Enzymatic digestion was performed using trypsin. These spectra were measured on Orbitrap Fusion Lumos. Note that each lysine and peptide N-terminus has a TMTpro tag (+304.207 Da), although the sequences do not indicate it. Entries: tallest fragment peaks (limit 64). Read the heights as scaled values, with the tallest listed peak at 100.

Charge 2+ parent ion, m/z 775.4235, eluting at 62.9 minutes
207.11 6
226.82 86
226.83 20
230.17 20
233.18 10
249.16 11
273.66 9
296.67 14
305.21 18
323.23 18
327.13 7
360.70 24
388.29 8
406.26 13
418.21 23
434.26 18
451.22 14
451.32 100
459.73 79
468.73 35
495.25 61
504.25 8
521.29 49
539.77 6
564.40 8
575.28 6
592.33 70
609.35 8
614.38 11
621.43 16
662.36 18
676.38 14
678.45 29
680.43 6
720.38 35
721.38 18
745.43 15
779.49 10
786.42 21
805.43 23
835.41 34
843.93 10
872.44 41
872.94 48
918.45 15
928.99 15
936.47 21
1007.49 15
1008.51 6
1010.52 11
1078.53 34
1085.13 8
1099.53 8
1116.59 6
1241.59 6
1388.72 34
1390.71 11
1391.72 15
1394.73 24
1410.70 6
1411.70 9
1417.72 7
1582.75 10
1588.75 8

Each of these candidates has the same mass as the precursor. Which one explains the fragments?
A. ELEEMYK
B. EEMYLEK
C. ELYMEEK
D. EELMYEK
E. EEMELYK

Candidate A, ELEEMYK.

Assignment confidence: 0.99
Interpreted peaks: 305.21 -> whole tag, 406.26 -> a1, 434.26 -> b1, 451.32 -> y1, 614.38 -> y2, 676.38 -> b3, 745.43 -> y3, 805.43 -> b4, 918.45 -> b5-H2O, 936.47 -> b5, 1099.53 -> b6, 1116.59 -> y6